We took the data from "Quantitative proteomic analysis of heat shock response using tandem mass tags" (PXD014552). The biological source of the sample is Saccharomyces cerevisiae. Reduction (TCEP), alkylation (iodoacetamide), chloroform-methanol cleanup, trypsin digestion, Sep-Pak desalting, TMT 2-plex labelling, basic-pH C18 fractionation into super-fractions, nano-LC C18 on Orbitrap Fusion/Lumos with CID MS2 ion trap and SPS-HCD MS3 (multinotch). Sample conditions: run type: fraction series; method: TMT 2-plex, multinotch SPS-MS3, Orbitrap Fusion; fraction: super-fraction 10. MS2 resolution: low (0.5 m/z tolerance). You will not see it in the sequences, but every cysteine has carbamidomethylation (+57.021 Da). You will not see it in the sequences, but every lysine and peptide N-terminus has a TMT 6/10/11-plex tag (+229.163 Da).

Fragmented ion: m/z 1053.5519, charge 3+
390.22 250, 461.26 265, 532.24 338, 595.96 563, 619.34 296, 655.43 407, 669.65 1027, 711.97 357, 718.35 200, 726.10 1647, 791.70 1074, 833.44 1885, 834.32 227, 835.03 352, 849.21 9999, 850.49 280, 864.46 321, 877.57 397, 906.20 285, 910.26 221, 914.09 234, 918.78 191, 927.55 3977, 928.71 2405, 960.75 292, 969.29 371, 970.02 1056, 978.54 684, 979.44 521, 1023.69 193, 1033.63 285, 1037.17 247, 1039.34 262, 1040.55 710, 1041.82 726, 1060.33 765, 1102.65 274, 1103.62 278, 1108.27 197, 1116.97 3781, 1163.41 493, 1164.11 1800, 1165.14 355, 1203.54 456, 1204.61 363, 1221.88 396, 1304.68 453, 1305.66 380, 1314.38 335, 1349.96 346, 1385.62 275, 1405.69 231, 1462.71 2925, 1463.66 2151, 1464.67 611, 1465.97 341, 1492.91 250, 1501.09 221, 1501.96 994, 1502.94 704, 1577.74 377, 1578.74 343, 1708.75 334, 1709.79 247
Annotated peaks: y9 (927.55); y10 +L (1040.55); y11 +Y (1203.54); y12 +T (1304.68); y13 +T (1405.69); y14 +G (1462.71); y15 +D (1577.74); y16 +M (1708.75); y19^2 +KFL (1164.11); b1 +C (390.22); b2 +A (461.26); b3 +A (532.24); b4 +S (619.34); b5 +V (718.35); b6 +D (833.44); b7^2 +K (595.96); b8^2 +F (669.65); b9^2 +L (726.10); b10^2 +M (791.70); b11^2 +D (849.21); b12^2 +G (877.57); b14^2 +TT (978.54); b16^2 +YL (1116.97); b24^2 (1492.91); b6+i (834.32); y9+i (928.71); y11+i (1204.61); y12+i (1305.66); y14+i (1463.66); y15+i (1578.74); y16+i (1709.79)
ID: CAASVDKFLMDGTTYLPSNGGIVQR (near certain)
Molecular formula: C132[13C]8H226N34[15N]2O42S2; Matched intensity: 75%; Protein match: Glutamate synthase [NADH] (GLT1, Q12680); Residues: 2109-2133; Species: Saccharomyces cerevisiae